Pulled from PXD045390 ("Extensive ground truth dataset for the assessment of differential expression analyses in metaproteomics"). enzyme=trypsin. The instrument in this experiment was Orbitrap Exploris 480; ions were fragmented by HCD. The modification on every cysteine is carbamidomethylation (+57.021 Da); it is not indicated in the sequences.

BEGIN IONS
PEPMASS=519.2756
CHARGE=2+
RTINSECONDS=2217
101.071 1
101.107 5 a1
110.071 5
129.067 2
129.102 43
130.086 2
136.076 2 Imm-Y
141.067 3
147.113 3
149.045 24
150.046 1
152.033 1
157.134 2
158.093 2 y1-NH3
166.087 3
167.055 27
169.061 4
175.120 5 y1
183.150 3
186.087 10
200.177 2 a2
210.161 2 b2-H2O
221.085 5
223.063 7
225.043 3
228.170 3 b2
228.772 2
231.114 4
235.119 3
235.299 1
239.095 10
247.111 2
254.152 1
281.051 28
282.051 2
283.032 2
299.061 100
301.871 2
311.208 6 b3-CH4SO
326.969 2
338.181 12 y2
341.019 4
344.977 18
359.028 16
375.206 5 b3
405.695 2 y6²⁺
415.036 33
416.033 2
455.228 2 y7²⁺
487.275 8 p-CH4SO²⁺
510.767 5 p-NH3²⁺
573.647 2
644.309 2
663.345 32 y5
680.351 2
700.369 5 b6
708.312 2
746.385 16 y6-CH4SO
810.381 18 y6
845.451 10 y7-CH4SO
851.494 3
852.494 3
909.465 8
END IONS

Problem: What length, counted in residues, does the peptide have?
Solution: 8 residues in total.

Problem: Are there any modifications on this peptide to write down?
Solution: Yes, it is modified: oxidation on M3.

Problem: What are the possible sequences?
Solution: KVM(ox)PVEYR
Match confidence: confident, 99%

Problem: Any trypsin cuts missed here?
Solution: The missed-cleavage count is 1, with no cut after K1.

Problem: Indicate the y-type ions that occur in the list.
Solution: y1, y2, y5, y6 and y7.